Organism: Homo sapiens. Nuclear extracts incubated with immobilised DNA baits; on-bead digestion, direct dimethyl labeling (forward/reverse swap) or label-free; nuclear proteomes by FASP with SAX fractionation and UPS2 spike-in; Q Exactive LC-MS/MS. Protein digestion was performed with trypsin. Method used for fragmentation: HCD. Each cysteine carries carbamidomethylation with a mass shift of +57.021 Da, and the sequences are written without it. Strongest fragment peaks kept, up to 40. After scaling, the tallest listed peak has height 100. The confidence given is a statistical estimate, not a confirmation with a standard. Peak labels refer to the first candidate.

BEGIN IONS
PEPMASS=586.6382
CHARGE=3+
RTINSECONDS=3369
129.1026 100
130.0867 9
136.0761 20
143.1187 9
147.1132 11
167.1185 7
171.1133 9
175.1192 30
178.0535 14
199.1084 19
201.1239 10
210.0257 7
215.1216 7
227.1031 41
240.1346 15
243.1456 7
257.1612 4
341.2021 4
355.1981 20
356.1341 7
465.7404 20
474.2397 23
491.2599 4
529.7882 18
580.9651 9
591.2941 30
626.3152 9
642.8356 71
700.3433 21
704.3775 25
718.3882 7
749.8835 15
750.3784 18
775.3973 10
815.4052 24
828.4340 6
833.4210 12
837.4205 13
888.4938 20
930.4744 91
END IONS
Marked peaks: [(143.1187, "LG-28 internal"), (171.1133, "LG internal"), (175.1192, "y1"), (199.1084, "PE-28 internal"), (227.1031, "PE internal"), (341.2021, "b3-18"), (355.1981, "PEK internal"), (465.7404, "y8^2"), (474.2397, "b4"), (529.7882, "y9^2"), (580.9651, "prec-17^3"), (591.2941, "y5"), (642.8356, "y11^2"), (704.3775, "y6"), (749.8835, "y13^2"), (750.3784, "y13^2 iso1"), (815.4052, "y14^2"), (828.4340, "b7"), (833.4210, "y7"), (930.4744, "y8")]
Rank 1: KMVDPEKPQ[Deamidated]LGMIDR - confident
PTMs: deamidation on Q9
Formula: C75H128N20O24S2
Calculated mass: 1756.8852 Da
Error: +4.3 ppm
Intensity explained: 62%
Bond coverage: 9 of 14
Source protein: Poly [ADP-ribose] polymerase 1 (PARP1, P09874)
Residues: 142-156
Order not shown by the fragments: V3-D4, P5-E6, G11-D14